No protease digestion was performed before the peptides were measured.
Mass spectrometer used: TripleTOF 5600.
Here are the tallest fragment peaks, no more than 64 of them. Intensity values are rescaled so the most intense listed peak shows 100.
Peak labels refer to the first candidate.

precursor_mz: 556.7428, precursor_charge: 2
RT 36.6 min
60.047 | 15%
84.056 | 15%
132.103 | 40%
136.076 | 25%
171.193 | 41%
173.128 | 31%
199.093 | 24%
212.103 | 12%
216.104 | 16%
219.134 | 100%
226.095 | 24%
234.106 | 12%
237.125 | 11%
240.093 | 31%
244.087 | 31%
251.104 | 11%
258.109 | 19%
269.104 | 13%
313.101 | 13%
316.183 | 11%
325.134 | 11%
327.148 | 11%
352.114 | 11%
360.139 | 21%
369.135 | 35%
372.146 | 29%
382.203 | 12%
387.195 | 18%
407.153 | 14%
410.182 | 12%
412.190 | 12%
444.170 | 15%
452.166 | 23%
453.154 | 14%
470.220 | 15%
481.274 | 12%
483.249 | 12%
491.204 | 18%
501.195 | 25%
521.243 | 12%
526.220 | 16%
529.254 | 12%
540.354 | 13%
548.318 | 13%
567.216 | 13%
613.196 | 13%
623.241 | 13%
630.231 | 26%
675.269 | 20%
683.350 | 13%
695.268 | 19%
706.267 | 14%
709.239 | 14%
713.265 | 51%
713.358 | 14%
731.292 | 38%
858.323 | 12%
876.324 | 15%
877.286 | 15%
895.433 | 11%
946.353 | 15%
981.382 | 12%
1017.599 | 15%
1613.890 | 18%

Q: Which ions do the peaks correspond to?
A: 132.103: y1 +L, 219.134: y2 +S, 382.203: y3 +Y, 483.249: y4 +T, 372.146: b3 +NEQ, 501.195: b4 +E, 630.231: b5 +E, 731.292: b6 +T, 981.382: b8 +YS, 713.265: b6-H2O, 876.324: b7-H2O, 360.139: int(EET), 136.076: Y immonium

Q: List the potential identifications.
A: NEQEETYSL [0.99]

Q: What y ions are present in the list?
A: y1, y2, y3 and y4.

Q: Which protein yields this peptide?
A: Shugoshin 2 (SGO2, Q562F6), residues 498 to 506.